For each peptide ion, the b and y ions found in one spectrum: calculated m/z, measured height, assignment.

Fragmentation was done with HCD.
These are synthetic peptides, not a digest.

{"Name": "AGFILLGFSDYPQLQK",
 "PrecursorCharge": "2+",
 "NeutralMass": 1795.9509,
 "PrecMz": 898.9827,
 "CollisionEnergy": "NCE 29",
 "peak_mz": [147.113, 275.171, 276.134, 388.255, 389.218, 502.302, 613.367, 615.386, 648.335, 672.408, 776.430, 819.476, 891.457, 978.489, 1125.557, 1182.579, 1295.663, 1408.747],
 "y": [8, 5, 40, 7, 53, 49, 63, 11, 3, 7, 29, 6, 14, 33, 22, 100, 46, 21],
 "ann": ["y1", "y2", "b3", "y3", "b4", "b5", "y5", "b6", "y11++", "b7", "y6", "b8", "y7", "y8", "y9", "y10", "y11", "y12"]}

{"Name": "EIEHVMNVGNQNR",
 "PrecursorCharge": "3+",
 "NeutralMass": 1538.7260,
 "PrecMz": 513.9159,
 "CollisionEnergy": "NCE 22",
 "peak_mz": [175.119, 266.135, 289.162, 294.646, 344.180, 401.202, 417.220, 427.197, 476.731, 505.242, 531.263, 588.285, 608.304, 649.307, 687.353, 739.344, 801.396, 853.387, 952.456],
 "y": [1, 5, 3, 12, 8, 2, 12, 10, 8, 6, 36, 100, 3, 8, 9, 2, 7, 29, 3],
 "ann": ["y1", "y4++", "y2", "y5++", "y6++", "y7++", "y3", "b7++", "b8++", "b9++", "y4", "y5", "b5", "y11++", "y6", "b6", "y7", "b7", "b8"]}

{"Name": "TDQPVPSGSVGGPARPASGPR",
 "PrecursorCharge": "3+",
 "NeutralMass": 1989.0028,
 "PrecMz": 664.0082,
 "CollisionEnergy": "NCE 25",
 "peak_mz": [217.082, 345.140, 442.193, 511.778, 541.262, 584.315, 633.339, 676.855, 725.381, 774.916, 823.442, 831.416, 887.471],
 "y": [8, 19, 4, 2, 13, 5, 2, 3, 99, 7, 100, 3, 3],
 "ann": ["b2", "b3", "b4", "y11++", "b5", "y6", "y14++", "y15++", "y16++", "y17++", "y18++", "b18++", "y19++"]}

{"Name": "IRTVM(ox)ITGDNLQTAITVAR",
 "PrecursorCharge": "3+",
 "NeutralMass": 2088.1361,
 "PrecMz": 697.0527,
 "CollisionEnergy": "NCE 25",
 "peak_mz": [175.119, 246.156, 270.192, 280.182, 309.176, 345.224, 365.718, 366.224, 416.241, 430.253, 446.272, 470.309, 486.795, 502.266, 559.287, 559.356, 615.829, 617.344, 630.393, 679.858, 680.365, 730.382, 730.428, 731.441, 765.901, 831.476, 859.500, 872.967, 888.497, 972.584, 988.533, 1003.524, 1086.627, 1117.567, 1230.651, 1258.675, 1358.710, 1359.723],
 "y": [6, 7, 2, 2, 3, 7, 1, 2, 9, 3, 35, 4, 1, 4, 24, 41, 45, 12, 45, 9, 9, 5, 15, 100, 6, 12, 63, 2, 4, 7, 2, 12, 1, 33, 16, 4, 2, 3],
 "ann": ["y1", "y2", "b2", "y5++", "b5++", "y3", "b6++", "y7++", "b7++", "y8++", "y4", "b4", "y9++", "b9++", "b10++", "y5", "b11++", "b5", "y6", "b12++", "y13++", "b13++", "b6", "y7", "b14++", "b7", "y8", "b16++", "b8", "y9", "y18++", "b9", "y10", "b10", "b11", "y12", "b12", "y13"]}

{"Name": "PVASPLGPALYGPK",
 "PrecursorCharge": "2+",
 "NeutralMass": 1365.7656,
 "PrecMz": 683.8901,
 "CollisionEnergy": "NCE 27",
 "peak_mz": [147.113, 197.128, 244.166, 268.166, 301.187, 355.198, 506.795, 550.311, 745.424, 802.446, 1012.583, 1099.615, 1170.652],
 "y": [23, 82, 67, 56, 15, 74, 31, 10, 19, 32, 100, 35, 76],
 "ann": ["y1", "b2", "y2", "b3", "y3", "b4", "y10++", "y11++", "y7", "y8", "y10", "y11", "y12"]}

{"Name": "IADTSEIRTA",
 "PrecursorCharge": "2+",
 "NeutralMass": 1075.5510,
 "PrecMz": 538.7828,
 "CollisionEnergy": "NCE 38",
 "peak_mz": [185.128, 191.103, 300.155, 347.204, 401.203, 460.288, 589.330, 617.278, 676.362, 777.410, 886.463, 892.437, 963.474],
 "y": [40, 3, 15, 12, 2, 46, 17, 1, 44, 68, 1, 100, 73],
 "ann": ["b2", "y2", "b3", "y3", "b4", "y4", "y5", "b6", "y6", "y7", "b8", "y8", "y9"]}

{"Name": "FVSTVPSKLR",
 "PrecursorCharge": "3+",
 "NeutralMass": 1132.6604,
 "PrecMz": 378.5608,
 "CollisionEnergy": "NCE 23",
 "peak_mz": [175.119, 247.144, 288.203, 300.695, 334.176, 350.229, 400.753, 416.298, 444.269, 493.803, 503.330, 600.383, 699.451, 800.499],
 "y": [3, 13, 2, 18, 1, 9, 2, 1, 100, 21, 3, 56, 5, 2],
 "ann": ["y1", "b2", "y2", "y5++", "b3", "y6++", "y7++", "y3", "y8++", "y9++", "y4", "y5", "y6", "y7"]}

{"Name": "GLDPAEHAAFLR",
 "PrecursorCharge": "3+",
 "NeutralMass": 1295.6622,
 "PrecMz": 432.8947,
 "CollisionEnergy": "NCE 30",
 "peak_mz": [171.113, 175.119, 218.139, 286.140, 288.203, 357.706, 422.227, 435.271, 457.746, 506.272, 563.786, 577.346, 714.405, 843.447, 914.484],
 "y": [23, 5, 1, 7, 2, 12, 7, 4, 16, 100, 35, 16, 16, 8, 5],
 "ann": ["b2", "y1", "y3++", "b3", "y2", "y6++", "y7++", "y3", "y8++", "y9++", "y10++", "y5", "y6", "y7", "y8"]}

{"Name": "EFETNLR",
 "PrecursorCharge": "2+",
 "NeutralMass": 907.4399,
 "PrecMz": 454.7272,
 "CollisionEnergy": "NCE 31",
 "peak_mz": [175.119, 252.150, 277.118, 288.203, 390.206, 402.246, 503.294, 632.336, 779.405],
 "y": [27, 1, 8, 26, 1, 38, 100, 93, 9],
 "ann": ["y1", "y4++", "b2", "y2", "y6++", "y3", "y4", "y5", "y6"]}

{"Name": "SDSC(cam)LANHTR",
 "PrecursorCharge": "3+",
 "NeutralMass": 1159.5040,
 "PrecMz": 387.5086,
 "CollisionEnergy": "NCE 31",
 "peak_mz": [175.119, 203.066, 264.138, 276.167, 356.198, 413.226, 436.214, 479.730, 527.268, 598.306, 711.390],
 "y": [76, 35, 8, 14, 11, 8, 12, 14, 37, 100, 62],
 "ann": ["y1", "b2", "y4++", "y2", "y6++", "y3", "y7++", "y8++", "y4", "y5", "y6"]}

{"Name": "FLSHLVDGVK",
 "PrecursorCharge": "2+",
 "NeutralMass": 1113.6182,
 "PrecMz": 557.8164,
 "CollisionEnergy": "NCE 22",
 "peak_mz": [147.113, 261.160, 303.203, 348.192, 384.224, 418.230, 427.740, 435.229, 484.282, 485.251, 517.298, 598.335, 630.382, 697.403, 767.441, 812.430, 854.473, 869.452, 967.557, 968.520],
 "y": [17, 35, 38, 10, 16, 7, 100, 2, 24, 8, 13, 10, 19, 5, 19, 33, 80, 3, 3, 18],
 "ann": ["y1", "b2", "y3", "b3", "y7++", "y4", "y8++", "b8++", "y9++", "b4", "y5", "b5", "y6", "b6", "y7", "b7", "y8", "b8", "y9", "b9"]}

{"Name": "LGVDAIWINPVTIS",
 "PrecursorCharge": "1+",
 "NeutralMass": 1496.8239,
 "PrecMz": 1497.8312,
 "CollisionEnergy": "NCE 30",
 "peak_mz": [171.113, 270.181, 320.182, 385.208, 456.245, 516.303, 569.329, 630.346, 755.409, 868.493, 982.536, 1079.588],
 "y": [3, 6, 5, 26, 100, 41, 73, 13, 86, 54, 29, 7],
 "ann": ["b2", "b3", "y3", "b4", "b5", "y5", "b6", "y6", "b7", "b8", "b9", "b10"]}

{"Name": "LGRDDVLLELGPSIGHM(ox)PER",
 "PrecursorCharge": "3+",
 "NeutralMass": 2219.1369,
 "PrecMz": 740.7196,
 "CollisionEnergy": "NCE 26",
 "peak_mz": [175.119, 343.158, 371.669, 385.214, 401.214, 428.211, 441.756, 506.277, 520.253, 548.250, 548.764, 557.268, 562.819, 591.330, 605.306, 639.856, 656.336, 669.827, 683.372, 685.309, 726.369, 742.330, 769.420, 836.954, 855.414, 882.504, 910.472, 942.446, 1011.547, 1023.520, 1039.499, 1096.520, 1124.631, 1181.652, 1209.604],
 "y": [14, 3, 11, 13, 42, 5, 16, 54, 100, 19, 81, 10, 13, 14, 45, 3, 15, 13, 10, 13, 10, 66, 50, 16, 11, 37, 27, 10, 97, 10, 65, 57, 49, 61, 11],
 "ann": ["y1", "y5++", "y6++", "b7++", "y3", "y7++", "b8++", "b9++", "y9++", "y4", "y10++", "b5", "b10++", "b11++", "y11++", "b12++", "b6", "y12++", "b13++", "y5", "y13++", "y6", "b7", "b16++", "y7", "b8", "b17++", "y8", "b9", "b19++", "y9", "y10", "b10", "b11", "y11"]}